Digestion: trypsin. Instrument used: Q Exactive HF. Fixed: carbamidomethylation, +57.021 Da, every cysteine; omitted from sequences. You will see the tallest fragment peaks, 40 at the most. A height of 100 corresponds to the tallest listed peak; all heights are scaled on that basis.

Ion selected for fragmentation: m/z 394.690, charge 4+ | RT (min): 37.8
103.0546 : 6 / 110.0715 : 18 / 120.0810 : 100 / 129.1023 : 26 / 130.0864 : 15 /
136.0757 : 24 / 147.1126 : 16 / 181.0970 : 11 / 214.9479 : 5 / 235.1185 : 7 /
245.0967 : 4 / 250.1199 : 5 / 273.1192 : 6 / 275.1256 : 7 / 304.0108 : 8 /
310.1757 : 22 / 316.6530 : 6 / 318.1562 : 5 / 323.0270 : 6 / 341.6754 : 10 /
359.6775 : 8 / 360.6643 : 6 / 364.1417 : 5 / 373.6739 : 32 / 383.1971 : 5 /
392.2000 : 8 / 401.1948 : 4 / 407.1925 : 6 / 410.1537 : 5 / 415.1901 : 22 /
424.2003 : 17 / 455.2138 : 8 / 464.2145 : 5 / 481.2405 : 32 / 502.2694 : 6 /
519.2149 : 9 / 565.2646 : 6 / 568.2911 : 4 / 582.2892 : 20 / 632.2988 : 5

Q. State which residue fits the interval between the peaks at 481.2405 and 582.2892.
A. A residue mass of 101.0477, that of threonine (T), matches the observed gap of 101.0487.

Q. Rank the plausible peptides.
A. M[+15.9949]PHHINTFTGNYK - near certain, 99%

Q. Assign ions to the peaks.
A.
  110.0715 Imm-H
  120.0810 Imm-F
  129.1023 y1-H2O
  130.0864 y1-NH3
  136.0757 Imm-Y
  147.1126 y1
  181.0970 b2-CH4SO
  235.1185 internal PH
  245.0967 b2
  273.1192 internal TGN
  275.1256 internal HH
  310.1757 y2
  316.6530 b5 2+
  318.1562 b3-CH4SO
  364.1417 b3-H2O
  373.6739 b6 2+
  407.1925 y3-NH3
  415.1901 b7-H2O 2+
  424.2003 b7 2+
  455.2138 b4-CH4SO
  464.2145 y4-NH3
  481.2405 y4
  519.2149 b4
  565.2646 y5-NH3
  582.2892 y5
  632.2988 b5

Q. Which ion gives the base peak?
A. m/z 120.0810 is identified as Imm-F, representing the immonium ion of phenylalanine.